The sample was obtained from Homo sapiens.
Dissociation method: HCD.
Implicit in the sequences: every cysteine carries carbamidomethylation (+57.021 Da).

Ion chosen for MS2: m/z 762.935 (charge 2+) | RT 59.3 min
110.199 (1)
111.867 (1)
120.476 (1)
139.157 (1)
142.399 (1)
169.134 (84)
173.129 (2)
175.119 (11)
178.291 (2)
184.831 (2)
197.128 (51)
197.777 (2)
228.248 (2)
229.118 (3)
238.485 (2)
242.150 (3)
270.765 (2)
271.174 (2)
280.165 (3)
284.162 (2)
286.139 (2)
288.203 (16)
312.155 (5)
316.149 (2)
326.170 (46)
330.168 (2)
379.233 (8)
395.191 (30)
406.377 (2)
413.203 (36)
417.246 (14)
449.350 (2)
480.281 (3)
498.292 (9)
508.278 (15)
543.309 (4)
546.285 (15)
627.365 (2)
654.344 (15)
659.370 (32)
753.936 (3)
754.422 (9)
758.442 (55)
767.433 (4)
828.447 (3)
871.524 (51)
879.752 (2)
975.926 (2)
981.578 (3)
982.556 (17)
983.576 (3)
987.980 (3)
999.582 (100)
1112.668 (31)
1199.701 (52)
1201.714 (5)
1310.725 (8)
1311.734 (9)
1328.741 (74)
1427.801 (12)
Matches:
1. PVESIQIVLEELR: confident, 99%
Elemental formula: C68H117N17O22 | Calculated mass: 1523.8559 Da | Backbone bonds with an ion: 12 of 12 | Protein: Vacuolar protein-sorting-associated protein 25 (VPS25, Q9BRG1) | Protein positions: 70-82 | Neutral mass: 1523.855 Da | Residues whose order the peaks leave open: none
Marked peaks: a2 at 169.134; y1 at 175.119; b2 at 197.128; int. VE at 229.118; int. IQ at 242.150; y2-17 at 271.174; y2 at 288.203; int. ESI-18 at 312.155; int. VES at 316.149; b3 at 326.170; int. ESI at 330.168; b4-18 at 395.191; b4 at 413.203; y3 at 417.246; b5-18 at 508.278; y4 at 546.285; b6 at 654.344; y5 at 659.370; prec-18^2 at 753.936; prec-17^2 at 754.422; y6 at 758.442; b7 at 767.433; y7 at 871.524; y8-18 at 981.578; y8-17 at 982.556; y8 at 999.582; y9 at 1112.668; y10 at 1199.701; y11-18 at 1310.725; y11-18 13C at 1311.734; y11 at 1328.741; y12 at 1427.801